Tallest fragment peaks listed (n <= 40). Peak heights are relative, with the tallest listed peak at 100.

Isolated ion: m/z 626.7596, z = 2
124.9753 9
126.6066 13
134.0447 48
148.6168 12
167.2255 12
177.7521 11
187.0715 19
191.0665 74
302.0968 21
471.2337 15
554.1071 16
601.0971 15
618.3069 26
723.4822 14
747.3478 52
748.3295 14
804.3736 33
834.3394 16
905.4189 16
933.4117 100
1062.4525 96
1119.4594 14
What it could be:
- VAYHFEGEEGD: very high
Modifications: none; Chemical formula: C55H73N13O21; Precursor error: +0.2 ppm; Matched intensity: 77%; Organism: Ferrimicrobium acidiphilum; Peptide ends: one end was not made by the enzyme
What each peak is: y1 at 134.0447, internal EG at 187.0715, y2 at 191.0665, y3-H2O at 302.0968, b4 at 471.2337, b5 at 618.3069, b6 at 747.3478, b7 at 804.3736, a8 at 905.4189, b8 at 933.4117, b9 at 1062.4525

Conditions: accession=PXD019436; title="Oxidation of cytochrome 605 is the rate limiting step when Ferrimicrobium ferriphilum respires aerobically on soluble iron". Species: Ferrimicrobium acidiphilum DSM 19497. The sample: strain: DSM 19497; material: cells. Protein cleavage by trypsin. Instrument: Orbitrap Fusion (fragmentation by HCD).